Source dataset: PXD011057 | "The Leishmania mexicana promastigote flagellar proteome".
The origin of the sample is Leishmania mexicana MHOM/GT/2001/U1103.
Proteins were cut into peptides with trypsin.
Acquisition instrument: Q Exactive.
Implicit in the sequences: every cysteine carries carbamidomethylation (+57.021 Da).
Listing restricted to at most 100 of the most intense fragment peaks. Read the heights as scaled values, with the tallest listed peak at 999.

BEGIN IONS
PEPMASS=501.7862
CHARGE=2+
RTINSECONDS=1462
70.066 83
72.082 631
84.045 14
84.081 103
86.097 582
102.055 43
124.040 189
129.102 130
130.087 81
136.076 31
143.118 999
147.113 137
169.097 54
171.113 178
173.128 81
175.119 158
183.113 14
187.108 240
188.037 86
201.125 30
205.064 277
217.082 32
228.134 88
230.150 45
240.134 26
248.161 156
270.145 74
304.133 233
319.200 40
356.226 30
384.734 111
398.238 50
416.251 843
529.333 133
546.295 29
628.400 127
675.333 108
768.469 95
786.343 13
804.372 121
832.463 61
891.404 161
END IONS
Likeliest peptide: AVGM[+15.9949]VIPATK (0.99)
PTMs: oxidation on M4
Chemical formula: C44H79N11O13S
Bond coverage: 8 of 9
Taxon: Leishmania mexicana
Measured neutral mass: 1001.558 Da
Residues the ladder does not order: A1-V2
Peak labels: imm. P (70.066), imm. V (72.082), imm. K-NH3 (84.081), imm. L/I (86.097), y1-H2O (129.102), y1-NH3 (130.087), a2 (143.118), y1 (147.113), internal PA (169.097), b2 (171.113), internal GM[+15.9949] (205.064), b3 (228.134), y2-H2O (230.150), y2 (248.161), internal PAT (270.145), internal VGM[+15.9949] (304.133), y3 (319.200), y4-H2O (398.238), y4 (416.251), y5 (529.333), y6 (628.400), y8 (832.463)